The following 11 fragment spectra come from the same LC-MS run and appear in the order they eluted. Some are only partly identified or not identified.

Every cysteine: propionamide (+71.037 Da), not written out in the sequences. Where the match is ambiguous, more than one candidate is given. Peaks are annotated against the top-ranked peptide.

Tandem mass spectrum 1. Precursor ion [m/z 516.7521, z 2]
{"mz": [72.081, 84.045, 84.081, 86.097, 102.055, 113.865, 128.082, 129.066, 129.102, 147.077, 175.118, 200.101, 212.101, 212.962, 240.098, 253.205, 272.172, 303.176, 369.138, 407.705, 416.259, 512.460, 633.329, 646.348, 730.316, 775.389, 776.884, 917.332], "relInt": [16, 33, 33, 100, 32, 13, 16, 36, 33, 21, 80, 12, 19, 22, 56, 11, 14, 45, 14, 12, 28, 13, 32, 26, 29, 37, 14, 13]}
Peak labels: 175.118 y1 +R, 303.176 y2 +Q, 416.259 y3 +I, 646.348 y5 +ET, 775.389 y6 +E, 730.316 b6, 240.098 b2-H2O, 369.138 b3-H2O, 102.055 a1, 84.045 imm(E-H2O), 86.097 imm(L/I)
Best hit: EQEETIQR, 0.90
Intensity explained: 59%; Bond coverage: 5 of 7

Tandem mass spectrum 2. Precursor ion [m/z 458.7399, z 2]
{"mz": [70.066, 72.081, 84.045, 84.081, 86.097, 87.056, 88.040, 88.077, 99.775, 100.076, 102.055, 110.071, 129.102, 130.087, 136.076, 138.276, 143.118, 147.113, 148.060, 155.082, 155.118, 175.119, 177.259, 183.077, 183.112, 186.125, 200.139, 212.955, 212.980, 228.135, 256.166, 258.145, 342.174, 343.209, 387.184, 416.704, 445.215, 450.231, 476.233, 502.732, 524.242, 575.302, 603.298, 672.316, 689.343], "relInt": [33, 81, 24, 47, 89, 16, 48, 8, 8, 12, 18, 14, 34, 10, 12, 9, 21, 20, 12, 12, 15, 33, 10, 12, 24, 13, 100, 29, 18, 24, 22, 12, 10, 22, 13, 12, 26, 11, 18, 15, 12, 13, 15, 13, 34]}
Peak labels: 147.113 y1 +K, 575.302 y5, 689.343 y6 +N, 228.135 b2 +VQ, 342.174 b3 +N, 129.102 y1-H2O, 130.087 y1-NH3, 672.316 y6-NH3, 200.139 a2, 450.231 parent-NH3^2, 72.081 imm(V), 84.045 imm(E-H2O), 84.081 imm(K-NH3), 86.097 imm(L/I), 87.056 imm(N), 88.040 imm(D), 102.055 imm(E)
Best hit: VQNELDAK, 0.25

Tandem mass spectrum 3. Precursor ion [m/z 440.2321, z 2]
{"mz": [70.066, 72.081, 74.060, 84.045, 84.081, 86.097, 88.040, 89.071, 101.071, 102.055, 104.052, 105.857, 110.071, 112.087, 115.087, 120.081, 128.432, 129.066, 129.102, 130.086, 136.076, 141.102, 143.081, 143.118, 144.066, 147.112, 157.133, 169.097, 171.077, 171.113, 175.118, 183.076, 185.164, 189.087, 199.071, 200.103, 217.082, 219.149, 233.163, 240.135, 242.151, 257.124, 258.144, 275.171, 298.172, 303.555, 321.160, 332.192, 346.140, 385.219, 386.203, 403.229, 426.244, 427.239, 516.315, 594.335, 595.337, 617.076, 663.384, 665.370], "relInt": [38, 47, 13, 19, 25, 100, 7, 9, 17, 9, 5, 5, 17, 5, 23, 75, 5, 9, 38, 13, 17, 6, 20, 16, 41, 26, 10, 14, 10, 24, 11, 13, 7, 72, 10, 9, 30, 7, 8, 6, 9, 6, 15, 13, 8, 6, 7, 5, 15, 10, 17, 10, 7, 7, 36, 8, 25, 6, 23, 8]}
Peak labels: 147.112 y1 +K, 275.171 y2 +Q, 403.229 y3 +Q, 516.315 y4 +L, 663.384 y5 +F, 332.192 y5^2, 217.082 b2 +DT, 129.102 y1-H2O, 130.086 y1-NH3, 258.144 y2-NH3, 385.219 y3-H2O, 386.203 y3-NH3, 199.071 b2-H2O, 346.140 b3-H2O, 88.040 a1, 189.087 a2, 242.151 int(LQ), 257.124 int(QQ), 74.060 imm(T), 84.045 imm(Q-NH3), 84.081 imm(K-NH3), 86.097 imm(L/I), 101.071 imm(Q), 120.081 imm(F)
Best hit: DTFLQQK, 0.85
Intensity explained: 56%; Bond coverage: 5 of 6

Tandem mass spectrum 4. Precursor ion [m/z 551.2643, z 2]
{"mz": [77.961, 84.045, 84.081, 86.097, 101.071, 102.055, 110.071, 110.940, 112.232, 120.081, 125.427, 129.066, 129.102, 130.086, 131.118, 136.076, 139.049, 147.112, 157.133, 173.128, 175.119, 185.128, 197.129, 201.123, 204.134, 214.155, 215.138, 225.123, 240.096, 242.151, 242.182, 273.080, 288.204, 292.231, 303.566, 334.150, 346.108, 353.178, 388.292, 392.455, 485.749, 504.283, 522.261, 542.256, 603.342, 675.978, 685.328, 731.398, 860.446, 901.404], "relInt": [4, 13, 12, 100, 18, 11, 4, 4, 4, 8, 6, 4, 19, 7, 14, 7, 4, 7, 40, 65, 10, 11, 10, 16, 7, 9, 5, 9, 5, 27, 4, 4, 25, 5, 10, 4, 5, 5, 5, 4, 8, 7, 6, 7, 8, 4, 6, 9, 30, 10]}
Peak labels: 147.112 y1 +K, 522.261 y4 +NNF, 685.328 y5 +Y, 901.404 y7 +SE, 201.123 b2 +SL, 129.102 y1-H2O, 130.086 y1-NH3, 173.128 a2, 542.256 parent-H2O^2, 84.045 imm(E-H2O), 84.081 imm(K-NH3), 86.097 imm(L/I), 102.055 imm(E), 120.081 imm(F), 136.076 imm(Y)
Best hit: SLSEYNNFK, 0.65

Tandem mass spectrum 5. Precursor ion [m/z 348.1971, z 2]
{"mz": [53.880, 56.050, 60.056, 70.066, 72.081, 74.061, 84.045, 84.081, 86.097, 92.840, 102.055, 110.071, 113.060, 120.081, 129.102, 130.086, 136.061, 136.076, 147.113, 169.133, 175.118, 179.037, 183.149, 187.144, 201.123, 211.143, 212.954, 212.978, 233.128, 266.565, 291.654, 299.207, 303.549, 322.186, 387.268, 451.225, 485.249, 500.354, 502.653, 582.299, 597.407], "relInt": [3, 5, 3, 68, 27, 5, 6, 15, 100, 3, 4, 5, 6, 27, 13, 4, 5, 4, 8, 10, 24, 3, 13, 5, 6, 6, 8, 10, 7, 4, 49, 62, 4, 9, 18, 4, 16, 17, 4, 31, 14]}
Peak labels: none
Best hit: no reliable match

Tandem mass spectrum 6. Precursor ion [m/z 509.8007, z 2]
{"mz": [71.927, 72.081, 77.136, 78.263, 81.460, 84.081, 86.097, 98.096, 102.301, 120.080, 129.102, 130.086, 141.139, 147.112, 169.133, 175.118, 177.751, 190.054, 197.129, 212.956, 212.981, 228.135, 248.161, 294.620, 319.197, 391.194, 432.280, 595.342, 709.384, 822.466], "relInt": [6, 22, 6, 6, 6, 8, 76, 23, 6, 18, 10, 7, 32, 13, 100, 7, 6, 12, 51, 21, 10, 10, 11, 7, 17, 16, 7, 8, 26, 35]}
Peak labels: 147.112 y1 +K, 248.161 y2 +T, 822.466 y7, 197.129 b2 +VP, 129.102 y1-H2O, 130.086 y1-NH3, 169.133 a2, 72.081 imm(V), 84.081 imm(K-NH3), 86.097 imm(L/I)
Best hit: VPGLYQLTK, 0.45

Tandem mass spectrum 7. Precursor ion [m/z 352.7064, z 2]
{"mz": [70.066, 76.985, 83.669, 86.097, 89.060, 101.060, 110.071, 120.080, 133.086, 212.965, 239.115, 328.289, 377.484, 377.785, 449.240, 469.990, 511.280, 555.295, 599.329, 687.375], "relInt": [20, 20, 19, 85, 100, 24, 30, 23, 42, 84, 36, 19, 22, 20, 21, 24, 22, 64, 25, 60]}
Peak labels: 449.240 y5
Best hit: VRASSGK, 0.55

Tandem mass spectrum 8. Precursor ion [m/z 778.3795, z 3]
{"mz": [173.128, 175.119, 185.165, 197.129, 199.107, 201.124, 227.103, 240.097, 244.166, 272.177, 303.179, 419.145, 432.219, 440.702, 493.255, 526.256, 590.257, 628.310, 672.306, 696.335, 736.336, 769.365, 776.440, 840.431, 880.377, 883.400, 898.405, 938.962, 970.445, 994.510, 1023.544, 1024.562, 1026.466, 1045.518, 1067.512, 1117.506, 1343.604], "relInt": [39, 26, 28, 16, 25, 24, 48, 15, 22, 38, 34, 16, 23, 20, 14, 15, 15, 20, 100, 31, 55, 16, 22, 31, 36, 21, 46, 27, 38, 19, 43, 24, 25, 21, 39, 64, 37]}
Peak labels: none
Best hit: unidentified

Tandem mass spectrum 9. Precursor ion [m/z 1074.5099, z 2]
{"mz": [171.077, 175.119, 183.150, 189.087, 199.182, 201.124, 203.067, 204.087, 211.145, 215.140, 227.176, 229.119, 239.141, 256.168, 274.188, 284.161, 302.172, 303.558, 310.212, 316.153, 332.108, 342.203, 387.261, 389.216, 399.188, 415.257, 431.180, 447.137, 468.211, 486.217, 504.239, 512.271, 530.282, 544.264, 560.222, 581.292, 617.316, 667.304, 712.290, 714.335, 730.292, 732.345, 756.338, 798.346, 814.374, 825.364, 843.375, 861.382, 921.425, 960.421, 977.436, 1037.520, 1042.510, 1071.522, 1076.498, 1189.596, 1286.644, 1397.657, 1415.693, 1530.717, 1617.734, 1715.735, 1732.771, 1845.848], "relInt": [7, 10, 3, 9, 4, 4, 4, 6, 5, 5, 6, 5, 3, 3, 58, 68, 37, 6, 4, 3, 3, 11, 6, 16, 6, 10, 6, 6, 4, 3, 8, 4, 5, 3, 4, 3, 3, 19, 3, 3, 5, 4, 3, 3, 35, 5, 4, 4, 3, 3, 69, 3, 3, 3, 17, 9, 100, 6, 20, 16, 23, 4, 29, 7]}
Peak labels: none
Best hit: none found

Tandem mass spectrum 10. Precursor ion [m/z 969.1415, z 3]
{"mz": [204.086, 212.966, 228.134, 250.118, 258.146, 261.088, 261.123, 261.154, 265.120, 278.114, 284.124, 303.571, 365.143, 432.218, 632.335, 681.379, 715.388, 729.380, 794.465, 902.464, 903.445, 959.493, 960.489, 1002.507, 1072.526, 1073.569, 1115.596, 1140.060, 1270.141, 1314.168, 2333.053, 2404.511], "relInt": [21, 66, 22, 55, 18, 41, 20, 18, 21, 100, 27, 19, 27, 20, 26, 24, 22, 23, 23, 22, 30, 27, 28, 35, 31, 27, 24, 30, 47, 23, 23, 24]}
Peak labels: none
Best hit: no peptide assigned

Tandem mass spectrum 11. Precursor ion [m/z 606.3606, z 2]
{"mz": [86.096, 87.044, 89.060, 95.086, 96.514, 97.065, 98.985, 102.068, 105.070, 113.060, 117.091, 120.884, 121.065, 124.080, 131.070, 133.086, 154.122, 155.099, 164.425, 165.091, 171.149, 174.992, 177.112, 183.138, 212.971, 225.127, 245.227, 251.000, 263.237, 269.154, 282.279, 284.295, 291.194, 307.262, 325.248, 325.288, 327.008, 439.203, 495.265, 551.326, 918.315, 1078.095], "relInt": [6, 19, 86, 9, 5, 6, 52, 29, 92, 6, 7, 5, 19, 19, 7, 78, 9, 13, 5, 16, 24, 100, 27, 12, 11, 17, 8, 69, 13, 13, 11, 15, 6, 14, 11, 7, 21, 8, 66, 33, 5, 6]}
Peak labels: none
Best hit: unassigned

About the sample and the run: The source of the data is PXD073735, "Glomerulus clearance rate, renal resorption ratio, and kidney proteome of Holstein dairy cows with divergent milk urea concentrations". The sample derives from Bos taurus. Sample details: strain: German Holstein; material: kidney cortex and medulla; medium: total mixed ration, 15% crude protein. Cleaved with trypsin. Instrument: Q Exactive HF.